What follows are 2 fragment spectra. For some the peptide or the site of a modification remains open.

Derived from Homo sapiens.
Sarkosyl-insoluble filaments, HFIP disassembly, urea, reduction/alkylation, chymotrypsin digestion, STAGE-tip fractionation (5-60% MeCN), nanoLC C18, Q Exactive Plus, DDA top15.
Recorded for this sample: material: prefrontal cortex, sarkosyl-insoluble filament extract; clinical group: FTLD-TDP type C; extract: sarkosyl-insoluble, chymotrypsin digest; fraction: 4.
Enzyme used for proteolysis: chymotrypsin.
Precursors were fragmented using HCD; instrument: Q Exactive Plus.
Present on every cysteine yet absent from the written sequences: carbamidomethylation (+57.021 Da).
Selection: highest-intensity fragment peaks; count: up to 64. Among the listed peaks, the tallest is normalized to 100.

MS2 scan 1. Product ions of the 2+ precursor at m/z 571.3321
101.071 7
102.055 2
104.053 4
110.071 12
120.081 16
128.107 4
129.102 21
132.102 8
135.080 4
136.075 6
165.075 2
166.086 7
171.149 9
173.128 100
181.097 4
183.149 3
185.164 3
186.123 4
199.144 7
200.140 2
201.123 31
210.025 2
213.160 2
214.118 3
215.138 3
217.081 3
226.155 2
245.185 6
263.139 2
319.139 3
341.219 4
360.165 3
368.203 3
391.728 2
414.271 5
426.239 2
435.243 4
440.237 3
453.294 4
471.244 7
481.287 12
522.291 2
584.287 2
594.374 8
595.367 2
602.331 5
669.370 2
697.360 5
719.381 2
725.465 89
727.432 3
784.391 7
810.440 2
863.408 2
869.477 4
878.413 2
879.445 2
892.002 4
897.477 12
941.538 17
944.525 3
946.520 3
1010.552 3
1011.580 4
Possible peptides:
  TVTDPRNILL, tentative
  TVTDPRNLLL, tentative
Measured neutral mass: 1140.650 Da
Assigned peaks for the leading candidate: 132.102 = y1; 245.185 = y2; 725.465 = y6; 941.538 = y8; 201.123 = b2; 784.391 = b7; 897.477 = b8; 1010.552 = b9; 440.237 = b8-H2O²⁺; 173.128 = a2; 869.477 = a8; 217.081 = int TD; 341.219 = int NIL; 368.203 = int PRN; 481.287 = int PRNI; 594.374 = int PRNIL

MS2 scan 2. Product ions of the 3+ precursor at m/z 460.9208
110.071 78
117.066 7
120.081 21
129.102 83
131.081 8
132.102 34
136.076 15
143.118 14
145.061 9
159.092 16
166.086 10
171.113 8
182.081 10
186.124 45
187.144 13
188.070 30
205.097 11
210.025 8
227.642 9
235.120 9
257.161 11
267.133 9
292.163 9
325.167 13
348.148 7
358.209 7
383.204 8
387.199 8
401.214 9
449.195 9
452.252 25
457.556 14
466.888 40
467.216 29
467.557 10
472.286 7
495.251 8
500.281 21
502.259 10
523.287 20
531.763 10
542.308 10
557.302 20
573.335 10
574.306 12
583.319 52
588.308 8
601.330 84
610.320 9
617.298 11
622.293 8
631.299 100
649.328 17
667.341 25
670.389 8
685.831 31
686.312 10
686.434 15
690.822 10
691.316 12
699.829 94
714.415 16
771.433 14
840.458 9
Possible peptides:
  ERTITIGSAGKTF, leaning
  ERTLTIGSAGKTF, doubtful
Measured neutral mass: 1379.741 Da
Assigned peaks for the leading candidate: 166.086 = y1; 267.133 = y2; 452.252 = y4; 523.287 = y5; 610.320 = y6; 667.341 = y7; 387.199 = b3; 500.281 = b4; 601.330 = b5; 714.415 = b6; 771.433 = b7; 649.328 = y7-H2O; 325.167 = y7-H2O²⁺; 583.319 = b5-H2O; 292.163 = b5-H2O²⁺; 840.458 = b8-H2O; 472.286 = a4; 573.335 = a5; 257.161 = int AGK; 358.209 = int AGKT; 120.081 = immonium F